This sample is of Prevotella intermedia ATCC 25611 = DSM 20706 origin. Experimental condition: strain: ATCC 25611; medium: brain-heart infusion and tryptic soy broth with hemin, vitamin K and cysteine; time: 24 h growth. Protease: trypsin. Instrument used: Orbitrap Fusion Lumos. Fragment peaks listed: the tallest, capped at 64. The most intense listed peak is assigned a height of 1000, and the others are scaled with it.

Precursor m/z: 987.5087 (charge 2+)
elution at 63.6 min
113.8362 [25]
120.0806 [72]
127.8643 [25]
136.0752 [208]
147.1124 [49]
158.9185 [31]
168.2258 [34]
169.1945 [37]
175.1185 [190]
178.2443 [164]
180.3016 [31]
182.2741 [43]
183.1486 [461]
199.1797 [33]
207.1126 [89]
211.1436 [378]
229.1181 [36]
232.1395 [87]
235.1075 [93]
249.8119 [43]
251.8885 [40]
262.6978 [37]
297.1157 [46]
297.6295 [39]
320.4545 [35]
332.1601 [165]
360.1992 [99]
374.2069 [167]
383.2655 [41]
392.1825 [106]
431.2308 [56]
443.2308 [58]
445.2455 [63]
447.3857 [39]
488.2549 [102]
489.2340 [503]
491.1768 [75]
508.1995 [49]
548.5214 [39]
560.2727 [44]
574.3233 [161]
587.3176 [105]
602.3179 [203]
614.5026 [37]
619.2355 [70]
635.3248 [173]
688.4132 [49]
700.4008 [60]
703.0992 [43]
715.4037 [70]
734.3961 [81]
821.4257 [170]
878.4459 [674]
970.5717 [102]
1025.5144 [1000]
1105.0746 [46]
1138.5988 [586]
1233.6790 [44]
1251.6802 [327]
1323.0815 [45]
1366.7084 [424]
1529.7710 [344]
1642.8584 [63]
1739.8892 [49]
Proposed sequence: YAPLYDLLFGSVFQQGR
Estimated confidence: almost certain, 99%
Elemental formula: C94H136N22O25 | Precursor error: -0.9 ppm | Intensity explained: 79% | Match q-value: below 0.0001 | Observed mass: 1973.003 Da | Residues whose order the peaks leave open: Y1-A2
Assignments: y1 +R 175.1185; y2 +G 232.1395; y3 +Q 360.1992; y4 +Q 488.2549; y5 +F 635.3248; y6 +V 734.3961; y7 +S 821.4257; y8 +G 878.4459; y9 +F 1025.5144; y10 +L 1138.5988; y11 +L 1251.6802; y12 +D 1366.7084; y13 +Y 1529.7710; y14 +L 1642.8584; b2 +YA 235.1075; b3 +P 332.1601; b4 +L 445.2455; y11-H2O 1233.6790; a2 207.1126; internal PL-CO 183.1486; internal PL 211.1436; internal DL 229.1181; internal PLY 374.2069; internal LYD 392.1825; internal PLYD 489.2340; internal PLYDL 602.3179; internal PLYDLL 715.4037; imm. F 120.0806; imm. Y 136.0752